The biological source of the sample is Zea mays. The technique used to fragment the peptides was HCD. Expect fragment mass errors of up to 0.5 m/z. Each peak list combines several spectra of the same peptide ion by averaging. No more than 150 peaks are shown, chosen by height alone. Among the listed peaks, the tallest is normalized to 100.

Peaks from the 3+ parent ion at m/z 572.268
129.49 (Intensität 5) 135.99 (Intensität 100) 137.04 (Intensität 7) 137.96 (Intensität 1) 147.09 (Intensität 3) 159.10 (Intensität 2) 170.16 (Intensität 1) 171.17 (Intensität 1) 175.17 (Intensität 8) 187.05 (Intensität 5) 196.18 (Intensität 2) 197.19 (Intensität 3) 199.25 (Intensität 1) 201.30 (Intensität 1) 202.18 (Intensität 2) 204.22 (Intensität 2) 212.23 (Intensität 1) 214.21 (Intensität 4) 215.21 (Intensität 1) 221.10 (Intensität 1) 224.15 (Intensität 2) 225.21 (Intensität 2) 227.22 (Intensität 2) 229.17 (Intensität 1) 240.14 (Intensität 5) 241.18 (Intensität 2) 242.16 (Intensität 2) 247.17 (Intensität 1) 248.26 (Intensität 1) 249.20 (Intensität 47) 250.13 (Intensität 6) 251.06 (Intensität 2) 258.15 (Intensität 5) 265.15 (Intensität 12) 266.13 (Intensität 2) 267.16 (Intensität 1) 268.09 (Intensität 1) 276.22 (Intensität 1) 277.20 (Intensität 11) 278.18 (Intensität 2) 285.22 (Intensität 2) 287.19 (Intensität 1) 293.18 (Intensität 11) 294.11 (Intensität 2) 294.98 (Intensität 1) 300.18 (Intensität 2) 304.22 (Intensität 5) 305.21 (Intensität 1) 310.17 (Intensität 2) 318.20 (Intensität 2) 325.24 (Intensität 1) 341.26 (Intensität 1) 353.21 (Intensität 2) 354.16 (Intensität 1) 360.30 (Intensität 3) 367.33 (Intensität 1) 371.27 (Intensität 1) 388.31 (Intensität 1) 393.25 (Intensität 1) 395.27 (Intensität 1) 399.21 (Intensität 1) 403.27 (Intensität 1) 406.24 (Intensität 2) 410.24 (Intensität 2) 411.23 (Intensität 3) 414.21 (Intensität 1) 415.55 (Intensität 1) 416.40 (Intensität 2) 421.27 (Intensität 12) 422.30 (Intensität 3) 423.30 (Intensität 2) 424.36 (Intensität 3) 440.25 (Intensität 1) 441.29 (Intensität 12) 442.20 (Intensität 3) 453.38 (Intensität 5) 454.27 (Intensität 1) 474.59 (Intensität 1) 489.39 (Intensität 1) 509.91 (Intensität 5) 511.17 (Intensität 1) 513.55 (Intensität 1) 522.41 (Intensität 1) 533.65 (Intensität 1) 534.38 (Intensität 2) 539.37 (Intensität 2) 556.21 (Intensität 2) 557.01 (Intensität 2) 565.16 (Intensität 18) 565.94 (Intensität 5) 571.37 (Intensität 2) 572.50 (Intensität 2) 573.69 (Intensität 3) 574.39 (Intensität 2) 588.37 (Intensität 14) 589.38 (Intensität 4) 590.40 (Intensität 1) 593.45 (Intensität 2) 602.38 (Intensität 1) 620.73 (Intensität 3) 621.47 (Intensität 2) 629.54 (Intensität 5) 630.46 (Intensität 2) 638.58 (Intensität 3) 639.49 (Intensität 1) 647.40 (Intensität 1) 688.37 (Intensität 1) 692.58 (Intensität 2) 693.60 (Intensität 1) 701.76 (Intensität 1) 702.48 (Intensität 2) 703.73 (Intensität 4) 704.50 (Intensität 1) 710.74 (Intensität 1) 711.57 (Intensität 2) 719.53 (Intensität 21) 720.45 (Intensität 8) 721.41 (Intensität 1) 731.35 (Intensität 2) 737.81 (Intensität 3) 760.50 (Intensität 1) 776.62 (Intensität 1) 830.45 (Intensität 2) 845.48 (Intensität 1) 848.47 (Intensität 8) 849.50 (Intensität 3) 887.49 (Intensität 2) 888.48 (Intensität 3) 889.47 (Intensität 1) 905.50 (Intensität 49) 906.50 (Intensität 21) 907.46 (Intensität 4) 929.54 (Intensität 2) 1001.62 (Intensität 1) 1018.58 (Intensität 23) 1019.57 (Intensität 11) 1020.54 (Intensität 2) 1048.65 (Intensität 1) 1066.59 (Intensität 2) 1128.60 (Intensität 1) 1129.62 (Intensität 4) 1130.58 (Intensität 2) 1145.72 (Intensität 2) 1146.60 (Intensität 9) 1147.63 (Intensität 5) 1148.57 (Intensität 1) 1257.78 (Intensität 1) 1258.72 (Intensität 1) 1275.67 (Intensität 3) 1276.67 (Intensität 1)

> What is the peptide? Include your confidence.
YLYEQLGEMFHER
Estimated confidence: secure

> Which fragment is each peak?
175.17 = y1, 304.22 = y2, 441.29 = y3, 588.37 = y4, 719.53 = y5, 360.30 = y5²⁺, 848.47 = y6, 905.50 = y7, 453.38 = y7²⁺, 1018.58 = y8, 509.91 = y8²⁺, 1146.60 = y9, 1275.67 = y10, 638.58 = y10²⁺, 277.20 = b2, 888.48 = y7-NH3, 1129.62 = y9-NH3, 249.20 = a2, 565.16 = y9-H2O²⁺ or y9-NH3²⁺, 135.99 = Y immonium, 442.20 = y3 isotope, 589.38 = y4 isotope, 720.45 = y5 isotope, 889.47 = y7-NH3 isotope, 906.50 = y7 isotope, 1019.57 = y8 isotope, 1130.58 = y9-NH3 isotope, 1147.63 = y9 isotope, 1276.67 = y10 isotope

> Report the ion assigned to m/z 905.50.
The peak at m/z 905.50 is assigned to y7, which represents the last 7 residues (GEMFHER), charge 1+.

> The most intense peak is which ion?
Assignment for m/z 135.99: Y immonium, i.e. the immonium ion of tyrosine.

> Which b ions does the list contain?
b2.

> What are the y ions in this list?
y1, y2, y3, y4, y5, y6, y7, y8, y9 and y10.